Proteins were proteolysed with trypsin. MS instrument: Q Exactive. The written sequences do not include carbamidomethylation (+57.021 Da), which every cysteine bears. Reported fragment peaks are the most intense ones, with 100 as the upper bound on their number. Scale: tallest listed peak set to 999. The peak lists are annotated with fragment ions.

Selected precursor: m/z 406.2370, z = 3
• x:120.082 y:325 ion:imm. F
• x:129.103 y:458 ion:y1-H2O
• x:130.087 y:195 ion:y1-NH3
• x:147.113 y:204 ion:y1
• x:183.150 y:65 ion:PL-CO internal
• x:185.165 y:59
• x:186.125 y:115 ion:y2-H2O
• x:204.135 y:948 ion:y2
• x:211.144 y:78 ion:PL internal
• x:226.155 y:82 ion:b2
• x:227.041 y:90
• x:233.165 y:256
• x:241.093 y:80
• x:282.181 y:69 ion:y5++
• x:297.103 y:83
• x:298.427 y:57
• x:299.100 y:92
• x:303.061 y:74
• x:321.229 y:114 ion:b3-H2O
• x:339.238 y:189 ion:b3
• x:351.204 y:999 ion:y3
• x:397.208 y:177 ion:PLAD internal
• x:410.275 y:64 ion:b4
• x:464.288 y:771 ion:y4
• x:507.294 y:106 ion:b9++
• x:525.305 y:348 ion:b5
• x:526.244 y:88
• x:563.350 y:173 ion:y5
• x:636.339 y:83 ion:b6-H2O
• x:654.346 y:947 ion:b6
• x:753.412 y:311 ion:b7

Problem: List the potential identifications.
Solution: KPLADEVLFGK, high

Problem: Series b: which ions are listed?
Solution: b2, b3, b4, b5, b6, b7 and b9.